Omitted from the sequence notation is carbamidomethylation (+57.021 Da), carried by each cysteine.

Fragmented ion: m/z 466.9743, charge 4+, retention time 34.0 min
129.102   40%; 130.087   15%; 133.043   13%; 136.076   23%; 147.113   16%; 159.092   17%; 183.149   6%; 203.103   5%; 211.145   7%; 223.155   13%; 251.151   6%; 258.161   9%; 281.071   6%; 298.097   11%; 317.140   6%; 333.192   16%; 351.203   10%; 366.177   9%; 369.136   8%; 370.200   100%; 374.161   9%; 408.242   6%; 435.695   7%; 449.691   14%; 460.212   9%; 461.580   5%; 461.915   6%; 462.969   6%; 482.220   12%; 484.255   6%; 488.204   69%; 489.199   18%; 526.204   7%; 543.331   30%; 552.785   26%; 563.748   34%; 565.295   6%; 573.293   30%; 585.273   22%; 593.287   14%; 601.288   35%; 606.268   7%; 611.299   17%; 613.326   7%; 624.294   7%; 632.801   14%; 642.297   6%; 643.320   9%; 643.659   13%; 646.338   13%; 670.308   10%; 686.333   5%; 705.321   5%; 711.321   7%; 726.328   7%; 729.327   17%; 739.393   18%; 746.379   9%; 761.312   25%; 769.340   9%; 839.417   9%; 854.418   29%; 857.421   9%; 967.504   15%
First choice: RCGNICHIDLRYCK, almost certain, 99%
Modifications: only the fixed ones
Theoretical neutral mass: 1863.8655 Da
Mass error: +1.4 ppm
Matched intensity: 62%
Bonds covered: 9 of 13
Protein match: Lysine-specific demethylase 2B (KDM2B, Q8NHM5)
Position in protein: 1291-1304
Measured neutral mass: 1863.868 Da
Order taken from the database: R1-C2, L10-C13
Fragment assignments: y1-18 = 129.102, y1-17 = 130.087, imm. C(cam) = 133.043, imm. Y = 136.076, y1 = 147.113, HI-28 internal = 223.155, HI internal = 251.151, CH internal = 298.097, b2 = 317.140, HID internal = 366.177, y5(2+) = 370.200, b3 = 374.161, b7(2+) = 449.691, a4 = 460.212, y7(2+) = 484.255, b4 = 488.204, CHID internal = 526.204, y8(2+) = 552.785, b9(2+) = 563.748, a5 = 573.293, LRYC internal = 593.287, b5 = 601.288, y9(2+) = 632.801, y5 = 739.393, b6 = 761.312, y6 = 854.418, y7 = 967.504

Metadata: Organism: Homo sapiens. Proteins were digested with trypsin. Tandem mass spectra were obtained by HCD.